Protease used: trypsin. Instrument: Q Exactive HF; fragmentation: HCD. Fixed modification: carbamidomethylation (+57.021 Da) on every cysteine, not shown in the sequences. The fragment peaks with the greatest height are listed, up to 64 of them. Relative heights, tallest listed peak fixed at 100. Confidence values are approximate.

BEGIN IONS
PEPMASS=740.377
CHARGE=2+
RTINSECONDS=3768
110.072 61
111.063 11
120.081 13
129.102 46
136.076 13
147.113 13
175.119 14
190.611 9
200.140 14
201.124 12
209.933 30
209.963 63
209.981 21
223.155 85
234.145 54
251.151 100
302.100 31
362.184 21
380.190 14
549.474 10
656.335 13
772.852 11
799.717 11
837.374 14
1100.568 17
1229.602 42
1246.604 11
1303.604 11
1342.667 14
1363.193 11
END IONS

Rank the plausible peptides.
HLEYLYNEAISK, probability 99%

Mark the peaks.
110.072 [imm. H], 129.102 [y1-H2O], 136.076 [imm. Y], 147.113 [y1], 201.124 [internal IS], 223.155 [a2], 234.145 [y2], 251.151 [b2], 362.184 [b3-H2O], 380.190 [b3], 656.335 [b5], 1100.568 [y9], 1229.602 [y10], 1246.604 [b10], 1342.667 [y11]

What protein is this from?
RING/U-box superfamily protein (PIR1, Q8L7B1), residues 113 to 124 (shared; other genes: 3).

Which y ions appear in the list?
y1, y2, y9, y10 and y11.

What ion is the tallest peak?
Ion: b2. m/z: 251.151. Corresponds to the first 2 residues (HL), charge 1+.

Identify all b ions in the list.
b2, b3, b5 and b10.